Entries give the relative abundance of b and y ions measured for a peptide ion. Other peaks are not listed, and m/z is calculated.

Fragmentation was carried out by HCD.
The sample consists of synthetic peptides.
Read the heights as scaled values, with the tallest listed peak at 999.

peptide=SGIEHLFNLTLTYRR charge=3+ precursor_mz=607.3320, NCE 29
1. 145.061(28) = b2
2. 175.119(124) = y1
3. 258.145(199) = b3
4. 387.187(61) = b4
5. 405.235(23) = y6^2
6. 461.777(30) = y7^2
7. 494.283(31) = y3
8. 518.799(103) = y8^2
9. 524.246(161) = b5
10. 556.790(26) = b10^2
11. 592.333(655) = y9^2
12. 595.331(76) = y4
13. 637.330(110) = b6
14. 648.875(710) = y10^2
15. 708.415(76) = y5
16. 717.404(999) = y11^2
17. 781.926(909) = y12^2
18. 784.399(31) = b7
19. 823.438(57) = b14^2
20. 838.468(83) = y13^2
21. 866.978(32) = y14^2
22. 898.442(46) = b8
23. 1011.526(24) = b9

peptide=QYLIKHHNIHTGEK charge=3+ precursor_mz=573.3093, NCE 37
1. 147.113(755) = y1
2. 292.129(202) = b2
3. 333.177(557) = y3
4. 405.213(199) = b3
5. 434.225(926) = y4
6. 468.238(725) = y8^2
7. 536.768(917) = y9^2
8. 571.283(961) = y5
9. 600.815(632) = y10^2
10. 657.357(468) = y11^2
11. 684.367(522) = y6
12. 713.899(472) = y12^2
13. 795.431(73) = y13^2
14. 798.410(999) = y7
15. 935.469(872) = y8
16. 1072.528(484) = y9

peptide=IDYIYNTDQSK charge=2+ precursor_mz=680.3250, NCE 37
1. 147.113(88) = y1
2. 229.118(999) = b2
3. 234.145(254) = y2
4. 362.203(313) = y3
5. 392.182(672) = b3
6. 477.230(323) = y4
7. 505.266(16) = b4
8. 578.278(391) = y5
9. 692.321(441) = y6
10. 855.384(815) = y7
11. 968.468(164) = y8
12. 1131.532(72) = y9
13. 1246.559(61) = y10

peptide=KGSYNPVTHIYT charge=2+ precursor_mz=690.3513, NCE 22
1. 120.066(2) = y1
2. 186.124(5) = b2
3. 273.156(4) = b3
4. 283.129(91) = y2
5. 396.213(25) = y3
6. 424.219(2) = b8^2
7. 436.219(10) = b4
8. 492.749(502) = b9^2
9. 533.272(34) = y4
10. 549.291(999) = b10^2
11. 550.262(27) = b5
12. 626.304(3) = y11^2
13. 630.822(779) = b11^2
14. 634.320(27) = y5
15. 647.315(2) = b6
16. 733.388(2) = y6
17. 746.383(28) = b7
18. 830.441(30) = y7
19. 847.431(37) = b8
20. 944.484(5) = y8
21. 984.490(73) = b9
22. 1097.574(50) = b10
23. 1107.547(2) = y9
24. 1194.579(4) = y10
25. 1251.600(21) = y11

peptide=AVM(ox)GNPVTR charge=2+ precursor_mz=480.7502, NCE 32
1. 171.113(296) = b2
2. 175.119(116) = y1
3. 236.648(35) = y4^2
4. 276.167(100) = y2
5. 293.669(10) = y5^2
6. 318.148(104) = b3
7. 375.170(11) = b4
8. 375.235(39) = y3
9. 395.697(87) = y7^2
10. 445.232(43) = y8^2
11. 472.288(872) = y4
12. 489.213(22) = b5
13. 586.331(155) = y5
14. 643.352(999) = y6
15. 790.388(617) = y7

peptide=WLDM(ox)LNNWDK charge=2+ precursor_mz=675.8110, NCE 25
1. 147.113(63) = y1
2. 262.140(102) = y2
3. 300.171(229) = b2
4. 415.198(55) = b3
5. 448.219(57) = y3
6. 468.716(6) = y7^2
7. 526.229(30) = y8^2
8. 562.233(18) = b4
9. 562.262(56) = y4
10. 582.771(38) = y9^2
11. 675.317(62) = b5
12. 676.305(999) = y5
13. 789.389(102) = y6
14. 903.403(16) = b7
15. 936.424(100) = y7
16. 1051.451(745) = y8
17. 1089.482(15) = b8
18. 1164.535(178) = y9
19. 1204.509(30) = b9